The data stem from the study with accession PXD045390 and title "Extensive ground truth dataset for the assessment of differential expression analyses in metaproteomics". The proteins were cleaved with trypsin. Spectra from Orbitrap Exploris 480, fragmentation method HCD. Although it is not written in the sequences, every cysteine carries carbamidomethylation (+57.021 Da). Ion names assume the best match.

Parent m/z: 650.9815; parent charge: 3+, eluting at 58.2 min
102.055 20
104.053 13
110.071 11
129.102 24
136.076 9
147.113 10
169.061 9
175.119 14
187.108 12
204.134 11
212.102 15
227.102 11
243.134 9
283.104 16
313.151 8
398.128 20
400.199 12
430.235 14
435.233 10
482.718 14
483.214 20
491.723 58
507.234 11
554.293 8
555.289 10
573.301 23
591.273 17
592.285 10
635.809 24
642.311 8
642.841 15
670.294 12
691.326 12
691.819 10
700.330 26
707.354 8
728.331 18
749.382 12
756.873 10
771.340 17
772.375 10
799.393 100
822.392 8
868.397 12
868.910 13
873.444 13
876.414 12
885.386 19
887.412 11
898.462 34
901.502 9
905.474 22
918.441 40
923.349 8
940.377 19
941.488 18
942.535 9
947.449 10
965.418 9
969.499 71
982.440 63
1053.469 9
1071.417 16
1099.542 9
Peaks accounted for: {"102.055": "immonium E", "104.053": "immonium M", "136.076": "immonium Y", "175.119": "y1", "212.102": "internal PN", "227.102": "internal PE", "313.151": "internal PNT", "400.199": "b7^2", "482.718": "y8-H2O^2", "483.214": "y8-NH3^2", "491.723": "y8^2", "507.234": "y4", "555.289": "b5-H2O", "573.301": "b5", "670.294": "y5", "771.340": "y6", "799.393": "b7", "885.386": "y7", "898.462": "b8", "918.441": "y8-CH4SO", "965.418": "y8-NH3", "969.499": "b9", "982.440": "y8", "1053.469": "y9"}
Leading candidate: RTDLSPEVAPNTYNAM(ox)R 0.99
Mods: oxidation on M16 | Calculated mass: 1949.9265 Da | Intensity explained: 54% | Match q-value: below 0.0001 | Neutral mass: 1949.923 Da | Residues the ladder does not order: R1-S5, P6-E7, N14-M16